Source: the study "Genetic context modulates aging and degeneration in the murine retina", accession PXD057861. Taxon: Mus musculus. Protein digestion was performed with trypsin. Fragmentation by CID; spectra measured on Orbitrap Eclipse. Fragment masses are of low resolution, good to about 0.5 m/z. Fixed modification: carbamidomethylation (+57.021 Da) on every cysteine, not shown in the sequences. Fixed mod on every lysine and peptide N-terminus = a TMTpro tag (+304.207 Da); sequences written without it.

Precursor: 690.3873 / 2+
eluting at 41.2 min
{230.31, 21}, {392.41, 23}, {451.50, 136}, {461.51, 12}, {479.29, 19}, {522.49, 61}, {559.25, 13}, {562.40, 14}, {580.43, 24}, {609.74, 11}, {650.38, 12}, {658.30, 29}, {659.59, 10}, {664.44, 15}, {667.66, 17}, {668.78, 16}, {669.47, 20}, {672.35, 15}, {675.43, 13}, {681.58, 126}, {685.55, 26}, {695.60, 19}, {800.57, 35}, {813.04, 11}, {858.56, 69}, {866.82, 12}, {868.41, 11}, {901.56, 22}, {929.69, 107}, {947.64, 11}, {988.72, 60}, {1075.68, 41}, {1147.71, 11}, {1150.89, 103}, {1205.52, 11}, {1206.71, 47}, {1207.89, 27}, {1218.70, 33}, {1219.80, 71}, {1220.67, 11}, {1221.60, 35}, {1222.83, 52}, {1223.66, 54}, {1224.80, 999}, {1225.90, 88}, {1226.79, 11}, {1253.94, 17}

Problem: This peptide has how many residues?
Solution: A total of 7 residues.

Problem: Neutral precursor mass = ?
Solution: Taking the proton mass 1.00728 off the m/z and then multiplying by 2 gives 1378.760 Da.

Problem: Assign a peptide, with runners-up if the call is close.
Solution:
#1 SSTDYAK | 0.99

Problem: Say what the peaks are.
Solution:
m/z 681.58: precursor-H2O++
m/z 929.69: b6
m/z 858.56: b5
m/z 522.49: y2
m/z 988.72: y6
m/z 800.57: y4
m/z 685.55: y3
m/z 580.43: b3
m/z 392.41: b1

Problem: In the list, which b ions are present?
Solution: b1, b3, b5 and b6.

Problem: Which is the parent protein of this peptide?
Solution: Soluble lamin-associated protein of 75 kDa (Fam169a, Q5XG69), residues 140 to 146.

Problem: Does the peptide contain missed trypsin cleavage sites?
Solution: None were missed.